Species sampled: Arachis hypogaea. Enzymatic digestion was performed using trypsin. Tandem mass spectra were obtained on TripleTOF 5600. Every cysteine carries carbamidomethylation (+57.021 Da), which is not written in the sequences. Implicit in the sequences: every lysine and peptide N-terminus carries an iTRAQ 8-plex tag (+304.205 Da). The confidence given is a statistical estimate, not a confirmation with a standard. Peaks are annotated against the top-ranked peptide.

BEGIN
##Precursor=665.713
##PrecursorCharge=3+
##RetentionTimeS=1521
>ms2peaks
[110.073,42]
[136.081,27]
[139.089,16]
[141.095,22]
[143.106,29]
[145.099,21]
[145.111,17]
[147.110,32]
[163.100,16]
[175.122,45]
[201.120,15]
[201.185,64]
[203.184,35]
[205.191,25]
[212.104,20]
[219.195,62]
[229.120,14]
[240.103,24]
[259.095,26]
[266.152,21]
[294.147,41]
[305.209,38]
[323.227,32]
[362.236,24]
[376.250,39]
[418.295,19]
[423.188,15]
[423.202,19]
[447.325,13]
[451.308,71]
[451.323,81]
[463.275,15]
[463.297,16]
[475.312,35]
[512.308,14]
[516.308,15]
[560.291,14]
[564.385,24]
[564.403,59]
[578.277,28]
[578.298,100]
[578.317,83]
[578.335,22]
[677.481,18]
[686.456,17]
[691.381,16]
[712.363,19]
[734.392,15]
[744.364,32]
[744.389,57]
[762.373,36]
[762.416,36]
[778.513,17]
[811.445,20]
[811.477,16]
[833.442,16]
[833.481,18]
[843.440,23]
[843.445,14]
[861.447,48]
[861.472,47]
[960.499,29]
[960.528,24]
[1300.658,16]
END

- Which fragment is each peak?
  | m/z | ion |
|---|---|
| 451.323 | y1+ +K |
| 564.403 | y2+ +L |
| 677.481 | y3+ +L |
| 376.250 | b1+ +A |
| 463.275 | b2+ +S |
| 578.317 | b3+ +D |
| 861.472 | b6+ +PSV |
| 960.528 | b7+ +V |
| 560.291 | b3-H2O+ |
| 744.389 | b5-H2O+ |
| 843.445 | b6-H2O+ |
| 1300.658 | b10-H2O+ |

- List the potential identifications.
  ASDPSVVEQTLLK (confidence 99%)

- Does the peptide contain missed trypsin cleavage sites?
  Missed cleavages: none.

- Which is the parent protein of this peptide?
  C2 domain-containing protein (Ahy_B03g063448, A0A444ZXD0), residues 470 to 482; the same sequence is also encoded elsewhere (other genes: 1).

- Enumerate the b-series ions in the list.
  b1, b2, b3, b6 and b7.

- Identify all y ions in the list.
  y1, y2 and y3.